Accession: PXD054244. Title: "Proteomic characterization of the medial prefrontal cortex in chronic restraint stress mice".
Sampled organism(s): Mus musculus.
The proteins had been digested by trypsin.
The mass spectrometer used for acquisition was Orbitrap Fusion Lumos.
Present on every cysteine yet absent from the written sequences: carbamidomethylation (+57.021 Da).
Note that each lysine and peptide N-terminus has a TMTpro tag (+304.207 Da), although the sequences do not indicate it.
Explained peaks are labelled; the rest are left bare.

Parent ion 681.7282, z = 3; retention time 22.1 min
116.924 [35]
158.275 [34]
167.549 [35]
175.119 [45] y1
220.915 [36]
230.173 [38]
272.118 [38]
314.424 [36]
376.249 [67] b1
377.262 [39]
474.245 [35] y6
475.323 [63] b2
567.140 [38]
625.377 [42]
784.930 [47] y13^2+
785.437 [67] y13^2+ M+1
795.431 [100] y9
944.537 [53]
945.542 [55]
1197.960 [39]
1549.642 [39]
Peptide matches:
  AVPKEDIHAGGGGAR [very likely, 90%]
Mods: only the fixed ones
Calculated monoisotopic mass: 2042.1518 Da
Precursor error: +5.4 ppm
Intensity explained: 43%
Protein match: Heterogeneous nuclear ribonucleoprotein A0 (Hnrnpa0, Q9CX86)
Residues the ladder does not order: P3-D6, I7-A9, G10-A14